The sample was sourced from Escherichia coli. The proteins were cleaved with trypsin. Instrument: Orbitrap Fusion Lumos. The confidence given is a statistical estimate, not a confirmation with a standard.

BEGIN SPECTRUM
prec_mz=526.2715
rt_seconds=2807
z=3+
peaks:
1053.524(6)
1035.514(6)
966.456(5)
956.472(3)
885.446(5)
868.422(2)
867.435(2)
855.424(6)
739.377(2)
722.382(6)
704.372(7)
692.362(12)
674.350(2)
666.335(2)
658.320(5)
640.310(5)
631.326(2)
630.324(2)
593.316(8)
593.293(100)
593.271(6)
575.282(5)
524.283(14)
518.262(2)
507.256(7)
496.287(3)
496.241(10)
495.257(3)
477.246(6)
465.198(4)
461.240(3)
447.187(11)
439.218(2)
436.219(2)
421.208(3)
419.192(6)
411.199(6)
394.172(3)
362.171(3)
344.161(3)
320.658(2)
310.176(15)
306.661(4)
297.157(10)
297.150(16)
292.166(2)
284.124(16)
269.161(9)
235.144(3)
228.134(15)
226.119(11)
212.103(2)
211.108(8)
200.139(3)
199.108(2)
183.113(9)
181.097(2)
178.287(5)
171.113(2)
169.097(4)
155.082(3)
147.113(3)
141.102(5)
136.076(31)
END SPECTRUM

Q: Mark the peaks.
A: 147.11 [y1]; 310.18 [y2]; 439.22 [y3]; 496.24 [y4]; 593.29 [y5]; 297.15 [y5++]; 692.36 [y6]; 855.42 [y7]; 956.47 [y8]; 1053.52 [y9]; 228.13 [b2]; 524.28 [b6]; 722.38 [b8]; 885.45 [b9]; 292.17 [y2-H2O]; 421.21 [y3-H2O]; 575.28 [y5-H2O]; 674.35 [y6-H2O]; 1035.51 [y9-H2O]; 518.26 [y9-H2O++]; 666.34 [y13-H2O++]; 211.11 [b2-NH3]; 436.22 [b5-NH3]; 507.26 [b6-NH3]; 704.37 [b8-H2O]; 867.44 [b9-H2O]; 868.42 [b9-NH3]; 200.14 [a2]; 496.29 [a6]; 141.10 [internal PA-CO]; 155.08 [internal PG]; 169.10 [internal PA]; 171.11 [internal PT-CO]; 181.10 [internal PT-H2O]; 199.11 [internal PT]; 212.10 [internal NP]; 226.12 [internal PAG]; 284.12 [internal PGE]; 297.16 [internal PAGA]; 344.16 [internal PTY-H2O]; 362.17 [internal PTY]; 447.19 [internal PGEY]; 461.24 [internal PTYV]; 495.26 [internal PAGAPT]; 136.08 [imm. Y]

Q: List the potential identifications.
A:
1) INPAGAPTYVPGEYK [very high, 99%]